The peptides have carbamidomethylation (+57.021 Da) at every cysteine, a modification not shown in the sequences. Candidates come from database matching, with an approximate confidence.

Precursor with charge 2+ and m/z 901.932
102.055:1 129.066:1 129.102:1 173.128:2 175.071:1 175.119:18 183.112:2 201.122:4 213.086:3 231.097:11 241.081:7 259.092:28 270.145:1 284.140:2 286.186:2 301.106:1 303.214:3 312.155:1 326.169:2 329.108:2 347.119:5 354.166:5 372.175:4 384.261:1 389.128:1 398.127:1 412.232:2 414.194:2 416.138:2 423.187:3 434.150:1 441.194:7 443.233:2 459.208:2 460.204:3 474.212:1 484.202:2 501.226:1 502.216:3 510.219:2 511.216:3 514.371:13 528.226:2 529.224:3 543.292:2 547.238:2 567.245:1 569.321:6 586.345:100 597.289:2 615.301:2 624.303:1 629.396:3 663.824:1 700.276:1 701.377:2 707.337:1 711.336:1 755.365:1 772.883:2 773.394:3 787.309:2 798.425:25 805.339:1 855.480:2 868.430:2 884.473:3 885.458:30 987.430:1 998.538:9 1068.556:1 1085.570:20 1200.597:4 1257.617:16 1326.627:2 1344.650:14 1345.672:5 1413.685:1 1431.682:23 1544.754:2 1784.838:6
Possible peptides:
#1 EELSSGDSLSPDPWKR	99%
Modified residues: none; Molecular formula: C77H119N21O29; Monoisotopic mass: 1801.8483 Da; Share of listed intensity explained: 82%; Cleavages seen: 13 of 15; Measured neutral mass: 1801.849 Da
Ion assignments:
* 102.055 = a1
* 173.128 = internal-LS-CO
* 175.071 = internal-SS
* 175.119 = y1
* 183.112 = internal-LS-H2O
* 201.122 = internal-LS
* 213.086 = internal-PD
* 231.097 = a2
* 241.081 = b2-H2O
* 259.092 = b2
* 284.140 = internal-PW
* 286.186 = y2-NH3
* 303.214 = y2
* 347.119 = internal-SSGD
* 354.166 = b3-H2O
* 372.175 = b3
* 412.232 = internal-PWK
* 441.194 = b4-H2O
* 459.208 = b4
* 528.226 = b5-H2O
* 543.292 = y9^2
* 569.321 = y4-NH3
* 586.345 = y4
* 663.824 = y12-H2O^2
* 700.276 = b7-H2O
* 701.377 = y5
* 707.337 = y13-H2O^2
* 772.883 = y14^2
* 787.309 = b8-H2O
* 798.425 = y6
* 868.430 = y7-NH3
* 885.458 = y7
* 987.430 = b10-H2O
* 998.538 = y8
* 1068.556 = y9-NH3
* 1085.570 = y9
* 1200.597 = y10
* 1257.617 = y11
* 1326.627 = y12-H2O
* 1344.650 = y12
* 1413.685 = y13-H2O
* 1431.682 = y13
* 1544.754 = y14

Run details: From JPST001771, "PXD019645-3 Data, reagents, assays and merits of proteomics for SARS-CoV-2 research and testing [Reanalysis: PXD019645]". Recorded for this sample: material: cells. Digestion protease: trypsin. Data were collected on Orbitrap Fusion Lumos.